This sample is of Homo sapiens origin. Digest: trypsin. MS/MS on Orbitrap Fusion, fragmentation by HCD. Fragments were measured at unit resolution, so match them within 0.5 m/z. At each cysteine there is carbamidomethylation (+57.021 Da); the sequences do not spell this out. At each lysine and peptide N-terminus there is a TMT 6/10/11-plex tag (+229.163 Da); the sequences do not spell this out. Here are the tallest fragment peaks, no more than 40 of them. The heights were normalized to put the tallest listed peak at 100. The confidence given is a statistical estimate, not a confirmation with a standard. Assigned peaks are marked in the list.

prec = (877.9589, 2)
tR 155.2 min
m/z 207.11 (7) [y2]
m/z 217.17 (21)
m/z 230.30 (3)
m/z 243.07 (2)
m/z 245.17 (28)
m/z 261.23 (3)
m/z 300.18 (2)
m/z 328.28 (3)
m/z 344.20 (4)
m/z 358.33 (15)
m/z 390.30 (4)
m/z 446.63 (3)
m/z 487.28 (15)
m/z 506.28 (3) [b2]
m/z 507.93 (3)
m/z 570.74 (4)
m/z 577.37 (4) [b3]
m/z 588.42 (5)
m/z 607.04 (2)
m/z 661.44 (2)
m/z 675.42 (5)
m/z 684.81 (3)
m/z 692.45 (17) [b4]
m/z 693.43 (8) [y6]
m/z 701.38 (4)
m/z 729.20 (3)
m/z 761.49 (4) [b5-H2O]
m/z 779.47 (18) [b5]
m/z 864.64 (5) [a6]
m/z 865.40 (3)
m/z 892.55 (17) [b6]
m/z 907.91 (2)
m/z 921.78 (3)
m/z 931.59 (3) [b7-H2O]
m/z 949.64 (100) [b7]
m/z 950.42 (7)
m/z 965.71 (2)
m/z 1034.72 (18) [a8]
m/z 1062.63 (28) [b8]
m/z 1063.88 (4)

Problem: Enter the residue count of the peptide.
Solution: Peptide length = 14 residues.

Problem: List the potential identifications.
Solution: EFADSLGIPFLETS, confident, 99%

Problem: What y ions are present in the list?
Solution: y2 and y6.

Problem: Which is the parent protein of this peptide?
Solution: Ras-related protein Rab-1A (RAB1A, P62820), residues 141 to 154; the same sequence is also encoded elsewhere (other genes: 2).

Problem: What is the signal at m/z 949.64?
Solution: The peak at m/z 949.64 belongs to b7, i.e. the first 7 residues (EFADSLG), charge 1+.